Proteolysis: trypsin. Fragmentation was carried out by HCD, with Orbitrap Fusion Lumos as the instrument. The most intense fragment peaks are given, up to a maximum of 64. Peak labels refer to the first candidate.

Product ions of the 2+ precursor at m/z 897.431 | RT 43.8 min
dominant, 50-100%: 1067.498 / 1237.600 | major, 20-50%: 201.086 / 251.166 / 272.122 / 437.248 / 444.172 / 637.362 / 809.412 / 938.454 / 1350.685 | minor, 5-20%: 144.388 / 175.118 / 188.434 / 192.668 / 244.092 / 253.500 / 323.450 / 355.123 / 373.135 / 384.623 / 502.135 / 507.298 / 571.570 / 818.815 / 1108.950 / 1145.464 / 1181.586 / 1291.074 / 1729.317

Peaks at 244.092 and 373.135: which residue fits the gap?
Difference 129.043, in line with glutamate (E) (residue mass 129.043).

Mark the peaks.
175.118 -> y1, 437.248 -> y3, 637.362 -> y5, 809.412 -> y7, 938.454 -> y8, 1067.498 -> y9, 1237.600 -> y11, 1350.685 -> y12, 244.092 -> b3, 373.135 -> b4, 444.172 -> b5, 355.123 -> b4-H2O, 201.086 -> internal-AE, 272.122 -> internal-AEA

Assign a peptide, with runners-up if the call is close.
GDAEALGLEEGDTVYVR
Posterior probability: 0.99
Runners-up: none

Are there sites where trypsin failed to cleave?
No site was missed.

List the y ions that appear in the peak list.
y1, y3, y5, y7, y8, y9, y11 and y12.

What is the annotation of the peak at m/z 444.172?
m/z 444.172 is assigned as b5, that is, the first 5 residues (GDAEA), charge 1+.

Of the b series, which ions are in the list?
b3, b4 and b5.